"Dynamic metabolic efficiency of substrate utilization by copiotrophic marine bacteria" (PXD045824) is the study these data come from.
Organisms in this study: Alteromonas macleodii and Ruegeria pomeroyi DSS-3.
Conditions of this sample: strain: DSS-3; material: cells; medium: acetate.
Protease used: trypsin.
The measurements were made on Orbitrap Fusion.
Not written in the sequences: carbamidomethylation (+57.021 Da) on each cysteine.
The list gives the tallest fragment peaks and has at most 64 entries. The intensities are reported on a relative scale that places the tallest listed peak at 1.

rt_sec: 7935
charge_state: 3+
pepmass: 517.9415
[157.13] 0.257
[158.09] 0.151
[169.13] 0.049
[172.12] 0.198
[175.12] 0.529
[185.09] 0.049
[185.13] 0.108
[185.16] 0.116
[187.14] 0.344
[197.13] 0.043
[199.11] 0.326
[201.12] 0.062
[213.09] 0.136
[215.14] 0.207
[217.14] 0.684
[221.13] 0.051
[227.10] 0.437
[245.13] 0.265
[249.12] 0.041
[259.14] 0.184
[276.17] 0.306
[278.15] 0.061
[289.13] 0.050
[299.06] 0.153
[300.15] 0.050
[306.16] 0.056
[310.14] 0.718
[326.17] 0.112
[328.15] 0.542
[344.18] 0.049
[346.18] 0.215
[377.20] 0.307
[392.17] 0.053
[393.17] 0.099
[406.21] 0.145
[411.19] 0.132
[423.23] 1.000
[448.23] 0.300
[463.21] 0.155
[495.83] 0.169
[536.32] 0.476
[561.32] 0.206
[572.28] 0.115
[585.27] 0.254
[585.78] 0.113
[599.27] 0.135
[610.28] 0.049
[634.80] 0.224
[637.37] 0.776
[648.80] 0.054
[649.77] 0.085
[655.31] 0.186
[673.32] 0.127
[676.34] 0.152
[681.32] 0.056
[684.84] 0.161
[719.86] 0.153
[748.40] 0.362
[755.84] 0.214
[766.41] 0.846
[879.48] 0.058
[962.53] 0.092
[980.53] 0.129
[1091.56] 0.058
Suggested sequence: MLTPETIETLFTR - 99%
PTMs: none | Mass error: +0.8 ppm | Backbone bonds with an ion: 10 of 12 | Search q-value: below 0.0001 | From protein: Uncharacterized protein (SPO3114, Q5LNT9)
Ion assignments: {"y1": 175.12, "y2": 276.17, "y3": 423.23, "y4": 536.32, "y5": 637.37, "y6": 766.41, "y7": 879.48, "y8": 980.53, "b2": 245.13, "b3": 346.18, "b5": 572.28, "b6": 673.32, "y1-NH3": 158.09, "y2-NH3": 259.14, "y3-NH3": 406.21, "y6-H2O": 748.40, "y8-H2O": 962.53, "y9-H2O": 1091.56, "b6-H2O": 655.31, "a2": 217.14, "LT-CO internal": 187.14, "LT-H2O internal": 197.13, "TP internal": 199.11, "LT internal": 215.14, "FT-CO internal": 221.13, "PE internal": 227.10, "FT internal": 249.12, "TPE-H2O internal": 310.14, "ETI-H2O internal": 326.17, "TPE internal": 328.15, "ETI internal": 344.18}